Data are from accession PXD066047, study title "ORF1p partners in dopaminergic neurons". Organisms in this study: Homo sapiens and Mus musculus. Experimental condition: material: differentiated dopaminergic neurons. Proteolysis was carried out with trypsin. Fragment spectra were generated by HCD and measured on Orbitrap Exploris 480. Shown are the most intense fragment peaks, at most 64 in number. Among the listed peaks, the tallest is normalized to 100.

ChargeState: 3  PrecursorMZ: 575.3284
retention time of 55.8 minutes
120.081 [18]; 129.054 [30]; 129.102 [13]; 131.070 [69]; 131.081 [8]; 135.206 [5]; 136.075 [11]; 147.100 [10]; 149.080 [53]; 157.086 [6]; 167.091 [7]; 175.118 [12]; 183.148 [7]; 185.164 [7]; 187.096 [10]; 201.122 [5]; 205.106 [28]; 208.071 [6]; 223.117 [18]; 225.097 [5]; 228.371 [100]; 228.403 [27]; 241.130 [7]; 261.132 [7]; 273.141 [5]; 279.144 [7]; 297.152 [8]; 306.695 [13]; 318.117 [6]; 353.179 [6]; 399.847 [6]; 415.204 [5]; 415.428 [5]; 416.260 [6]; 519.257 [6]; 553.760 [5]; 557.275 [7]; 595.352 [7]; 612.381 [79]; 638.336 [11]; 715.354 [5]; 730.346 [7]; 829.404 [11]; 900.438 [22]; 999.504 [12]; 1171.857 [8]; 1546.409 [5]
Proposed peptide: KEQTADGVAVIPVLQR (confidence 90%)
Modifications: none
Molecular formula: C75H130N22O24
Theoretical neutral mass: 1722.9628 Da
Matched intensity: 23%
Backbone bonds with an ion: 6 of 15
Identified fragments:
- y1, 175.118
- y3, 416.260
- y5, 612.381
- y5^2+, 306.695
- b8, 829.404
- b8^2+, 415.204
- b9, 900.438
- b10, 999.504
- y5-NH3, 595.352